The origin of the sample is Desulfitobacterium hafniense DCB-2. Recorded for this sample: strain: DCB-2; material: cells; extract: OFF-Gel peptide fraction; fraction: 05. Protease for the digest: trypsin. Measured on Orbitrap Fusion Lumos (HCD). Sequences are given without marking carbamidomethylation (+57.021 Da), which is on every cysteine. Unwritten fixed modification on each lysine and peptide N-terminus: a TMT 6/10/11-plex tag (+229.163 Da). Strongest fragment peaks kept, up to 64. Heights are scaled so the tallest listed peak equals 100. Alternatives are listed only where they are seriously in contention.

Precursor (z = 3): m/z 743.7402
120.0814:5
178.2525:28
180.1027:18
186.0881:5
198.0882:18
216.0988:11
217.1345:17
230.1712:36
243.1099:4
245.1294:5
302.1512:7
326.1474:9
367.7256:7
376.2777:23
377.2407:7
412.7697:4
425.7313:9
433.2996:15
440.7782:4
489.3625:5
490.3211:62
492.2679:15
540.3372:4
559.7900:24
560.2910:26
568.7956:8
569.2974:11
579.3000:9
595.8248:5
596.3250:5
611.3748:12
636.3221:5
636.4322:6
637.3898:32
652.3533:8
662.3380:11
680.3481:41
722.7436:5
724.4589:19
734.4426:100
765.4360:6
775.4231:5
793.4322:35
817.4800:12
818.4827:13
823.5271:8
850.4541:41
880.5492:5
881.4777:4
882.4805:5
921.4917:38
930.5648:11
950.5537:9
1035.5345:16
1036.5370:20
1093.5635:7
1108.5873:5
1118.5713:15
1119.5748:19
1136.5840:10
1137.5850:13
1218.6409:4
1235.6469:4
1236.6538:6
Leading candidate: FDSTIGANTVLM[Oxidation]PFGGK - 99%
Calculated mass: 2228.1917 Da
Matched intensity: 72%
Bond coverage: 16 of 16
From protein: Phosphoribosylformylglycinamidine synthase (Dhaf_1471, B8FNZ8)
Protein positions: 692-708
Neutral mass: 2228.199 Da
Labelled peaks: 734.4426 y5, 490.3211 y3, 850.4541 b6, 680.3481 b4, 921.4917 b7, 230.1712 whole tag, 793.4322 b5, 637.3898 y4, 376.2777 y1, 1036.5370 b8 isotope, 1119.5748 b9-H2O isotope, 198.0882 int. NT-H2O, 217.1345 int. PF-CO, 1035.5345 b8, 492.2679 b2, 433.2996 y2, 1118.5713 b9-H2O, 1137.5850 b9 isotope, 817.4800 y6-CH4SO, 216.0988 int. NT, 930.5648 y7-CH4SO, 662.3380 b4-H2O, 1136.5840 b9, 579.3000 b3, 652.3533 a4, 377.2407 b1, 367.7256 y5 2+, 302.1512 int. PFG, 1236.6538 b10 isotope, 765.4360 a5, 120.0814 imm F, 186.0881 int. AN, 245.1294 int. PF, 1108.5873 a9, 243.1099 int. GAN, 1235.6469 b10, 881.4777 y6